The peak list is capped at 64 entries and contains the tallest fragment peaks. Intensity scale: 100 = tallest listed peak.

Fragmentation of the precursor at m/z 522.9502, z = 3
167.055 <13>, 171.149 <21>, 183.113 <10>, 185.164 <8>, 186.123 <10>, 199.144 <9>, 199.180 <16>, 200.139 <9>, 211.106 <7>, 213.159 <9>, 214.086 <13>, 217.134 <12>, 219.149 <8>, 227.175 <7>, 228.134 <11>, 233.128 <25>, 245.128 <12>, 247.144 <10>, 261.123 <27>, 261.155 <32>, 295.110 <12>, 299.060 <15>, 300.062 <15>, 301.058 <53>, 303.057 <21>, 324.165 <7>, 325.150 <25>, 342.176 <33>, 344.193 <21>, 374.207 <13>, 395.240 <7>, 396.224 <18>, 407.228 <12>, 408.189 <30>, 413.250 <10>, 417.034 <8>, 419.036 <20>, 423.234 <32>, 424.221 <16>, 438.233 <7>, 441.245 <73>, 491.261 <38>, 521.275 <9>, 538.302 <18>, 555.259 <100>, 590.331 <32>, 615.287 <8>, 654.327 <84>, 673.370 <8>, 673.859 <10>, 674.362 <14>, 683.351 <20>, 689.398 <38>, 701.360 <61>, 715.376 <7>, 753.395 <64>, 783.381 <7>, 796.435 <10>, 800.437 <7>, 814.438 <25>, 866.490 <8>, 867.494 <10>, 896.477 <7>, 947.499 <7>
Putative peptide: QVNVPYIVVFM[Oxidation]NK
Assignment confidence: 99%
Runners-up: none
Calculated monoisotopic mass: 1565.8276 Da; Intensity explained: 73%; Bonds covered: 10 of 12; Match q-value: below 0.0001; Protein: Elongation factor Tu (tufA, O66429); Taxon: Aquifex aeolicus; Order not shown by the fragments: Q1-V2, N12-K13
Ion assignments:
171.149	internal VV-CO
185.164	internal IV-CO
199.144	internal VV
200.139	a2
211.106	b2-NH3
213.159	internal IV
219.149	internal VF-CO
228.134	b2
233.128	internal PY-CO
247.144	internal VF
261.123	internal PY
261.155	y2
295.110	internal FM[Oxidation]
324.165	b3-H2O
325.150	b3-NH3
342.176	b3
344.193	y3-CH4SO
374.207	internal PYI
408.189	y3
413.250	a4
423.234	b4-H2O
424.221	b4-NH3
441.245	b4
491.261	y4-CH4SO
521.275	b5-NH3
538.302	b5
555.259	y4
590.331	y5-CH4SO
654.327	y5
673.370	a6
683.351	b6-H2O
689.398	y6-CH4SO
701.360	b6
753.395	y6
796.435	b7-H2O
814.438	b7

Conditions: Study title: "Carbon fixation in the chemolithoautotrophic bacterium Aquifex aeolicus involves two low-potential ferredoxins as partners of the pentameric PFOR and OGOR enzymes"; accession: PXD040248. Organism of origin: Aquifex aeolicus. Experimental condition: strain: VF5; material: cells; medium: SME mineral medium with H2/CO2 and thiosulfate; time: late exponential phase; extract: soluble fraction. enzyme=trypsin. Instrument: Q Exactive, HCD.